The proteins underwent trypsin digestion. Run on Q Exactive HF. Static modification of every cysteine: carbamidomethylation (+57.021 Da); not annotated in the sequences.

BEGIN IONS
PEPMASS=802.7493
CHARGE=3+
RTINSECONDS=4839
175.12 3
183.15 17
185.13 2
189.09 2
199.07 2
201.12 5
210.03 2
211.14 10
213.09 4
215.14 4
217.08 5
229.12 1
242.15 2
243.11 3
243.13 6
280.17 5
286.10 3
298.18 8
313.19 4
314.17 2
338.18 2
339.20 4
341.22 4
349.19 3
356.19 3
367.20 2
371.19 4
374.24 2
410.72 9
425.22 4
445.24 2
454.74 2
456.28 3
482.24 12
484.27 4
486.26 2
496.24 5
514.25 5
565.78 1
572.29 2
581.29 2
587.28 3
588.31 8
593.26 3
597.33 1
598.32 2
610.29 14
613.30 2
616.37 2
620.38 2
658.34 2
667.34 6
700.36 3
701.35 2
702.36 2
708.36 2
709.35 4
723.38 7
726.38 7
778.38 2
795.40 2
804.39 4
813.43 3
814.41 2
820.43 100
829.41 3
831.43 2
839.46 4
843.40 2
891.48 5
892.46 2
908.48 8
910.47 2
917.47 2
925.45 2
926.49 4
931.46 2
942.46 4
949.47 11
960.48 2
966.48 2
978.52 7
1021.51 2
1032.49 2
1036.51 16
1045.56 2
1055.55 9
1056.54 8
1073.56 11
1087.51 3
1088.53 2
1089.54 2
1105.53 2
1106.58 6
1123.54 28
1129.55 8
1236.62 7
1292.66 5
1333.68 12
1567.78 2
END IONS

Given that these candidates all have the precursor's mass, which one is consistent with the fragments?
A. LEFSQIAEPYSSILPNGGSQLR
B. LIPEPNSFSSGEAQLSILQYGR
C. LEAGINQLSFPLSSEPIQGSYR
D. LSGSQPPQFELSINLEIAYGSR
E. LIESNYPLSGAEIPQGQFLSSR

LEAGINQLSFPLSSEPIQGSYR, listed as C.

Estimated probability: 0.99
Assigned peaks: y1 175.12, internal PL-CO 183.15, internal SE-CO 189.09, internal SE-H2O 199.07, internal LS 201.12, internal PL 211.14, a2 215.14, internal SE 217.08, internal QL 242.15, internal NQ 243.11, b2 243.13, internal PLS-H2O 280.17, internal PLS 298.18, b3 314.17, y2 338.18, internal PIQ 339.20, internal INQ 356.19, b4 371.19, y7++ 410.72, y3 425.22, internal LSFP 445.24, a5 456.28, y4 482.24, b5 484.27, internal PLSSE 514.25, b6-NH3 581.29, y5-NH3 593.26, b6 598.32, y5 610.29, y12-H2O++ 658.34, y12++ 667.34, b7-H2O 708.36, b7-NH3 709.35, y6 723.38, b7 726.38, y7 820.43, b8 839.46, b9-H2O 908.48, b9 926.49, y8-H2O 931.46, y8 949.47, y9 1036.51, b10-H2O 1055.55, b10-NH3 1056.54, b10 1073.56, y10-H2O 1105.53, y10 1123.54, y11 1236.62, y12 1333.68, y14 1567.78